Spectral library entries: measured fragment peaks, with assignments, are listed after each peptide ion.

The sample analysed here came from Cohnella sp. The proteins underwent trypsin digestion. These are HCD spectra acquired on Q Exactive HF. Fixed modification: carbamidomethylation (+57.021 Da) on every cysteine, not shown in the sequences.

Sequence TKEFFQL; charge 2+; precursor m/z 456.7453
101.072,0.19 = imm. Q
104.053,0.04
120.081,0.50 = imm. F
129.067,0.03
129.102,0.20
130.087,0.03
132.102,0.22 = y1
136.076,0.12
147.113,0.04
165.103,0.03
192.103,0.03
193.098,0.04
195.113,0.03
197.129,0.09
204.134,0.10
212.140,0.03 = b2-H2O
230.149,0.08 = b2
233.166,0.04
237.124,1.00
242.150,0.09 = y2-H2O
243.134,0.18 = y2-NH3
244.167,0.03
249.124,0.03
259.108,0.02
260.163,0.04 = y2
261.159,0.09
265.119,0.17
275.171,0.19
276.135,0.07
277.120,0.04
279.954,0.02
283.143,0.02
290.662,0.07
295.146,0.03
303.514,0.12
304.165,0.03
313.173,0.08
321.963,0.06
327.170,0.03 = b5(2+)
335.682,0.04
341.184,0.04 = b3-H2O
359.196,0.05 = b3
374.245,0.07
388.255,0.15
390.202,0.07 = y3-NH3
412.188,0.03
424.187,0.02 = int. EFF
433.209,0.05
445.285,0.03
461.239,0.02
470.231,0.05
472.287,0.03
488.250,0.03 = b4-H2O
501.340,0.11
506.260,0.09 = b4
580.277,0.05
617.292,0.04
625.333,0.03 = a5
648.408,0.45
653.335,0.08 = b5
670.361,0.04
781.391,0.03 = b6
794.419,0.03 = y6-NH3
811.461,0.05
ID confidence: probable, 95%

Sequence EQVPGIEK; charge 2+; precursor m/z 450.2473
101.072,0.07 = imm. Q
102.056,0.13 = a1
110.072,0.12
120.081,0.08
129.066,0.21
129.103,0.38 = y1-H2O
130.087,0.14 = y1-NH3
136.076,0.23
141.102,0.06
143.119,0.07
147.077,0.07
147.113,0.20 = y1
155.082,0.11
158.093,0.08
159.077,0.07
169.098,0.12
169.134,0.07
171.113,0.09
175.119,0.30
178.054,0.07
183.077,0.15
185.165,0.06
197.129,0.05
200.104,0.20
208.109,0.07
209.092,0.07
212.103,0.11
221.128,0.13
239.139,0.12
240.098,0.61 = b2-H2O
257.124,0.08
258.110,0.19 = b2
258.146,0.10 = y2-H2O
268.167,0.11 = int. PGI
272.170,0.27
272.662,0.05
276.157,0.10 = y2
294.146,0.06
311.172,0.10
339.166,0.07 = b3-H2O
345.225,0.11
397.209,0.21 = int. PGIE
406.225,0.10
415.219,0.13
432.237,0.09
433.226,0.08
441.748,0.05
446.262,0.13 = y4
460.253,0.08
490.283,0.05
525.304,0.05 = y5-H2O
531.290,0.22
543.315,1.00 = y5
556.323,0.06
591.329,0.06
615.383,0.04
633.338,0.17
642.383,0.21 = y6
644.373,0.08
662.368,0.05
663.370,0.07
701.399,0.65
802.361,0.05
812.426,0.08
ID confidence: confident, 99%

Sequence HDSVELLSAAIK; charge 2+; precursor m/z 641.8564
101.072,0.12
102.056,0.21 = imm. E
110.072,1.00 = imm. H
120.081,0.39
125.108,0.12
129.103,0.46 = y1-H2O
130.087,0.20 = y1-NH3
136.076,0.30
138.067,0.06
147.113,0.43 = y1
153.103,0.08
157.134,0.14 = int. AI-CO
171.114,0.08
175.120,0.26
178.054,0.23
181.096,0.14
185.129,0.22 = int. AI
197.130,0.06
201.125,0.07 = int. LS
210.026,0.13
216.673,0.09
227.104,0.06
228.137,0.06
244.095,0.08
253.094,0.67 = b2
260.198,0.18 = y2
277.119,0.21
303.517,0.14
305.116,0.11
331.237,0.07 = y3
340.129,0.11 = b3
421.183,0.06 = b4-H2O
432.216,0.13 = b8-H2O(2+)
441.224,0.10 = b8(2+)
467.736,0.24 = b9-H2O(2+)
489.307,0.12 = y5
528.307,0.10
568.242,0.07 = b5
602.396,0.07 = y6
632.325,0.09
632.851,0.27 = precursor-H2O(2+)
664.362,0.08
672.419,0.07
681.332,0.08 = b6
715.475,0.08 = y7
716.456,0.08
794.415,0.09 = b7
803.391,0.06
831.470,0.11
844.523,0.11 = y8
850.429,0.06
851.421,0.08
863.424,0.08 = b8-H2O
872.441,0.08
934.479,0.09 = b9-H2O
935.469,0.06
943.589,0.07 = y9
952.477,0.07 = b9
998.497,0.12
1023.510,0.25 = b10
1030.615,0.30 = y10
1136.607,0.06 = b11
1145.647,0.25 = y11
1146.632,0.13
ID confidence: confident, 99%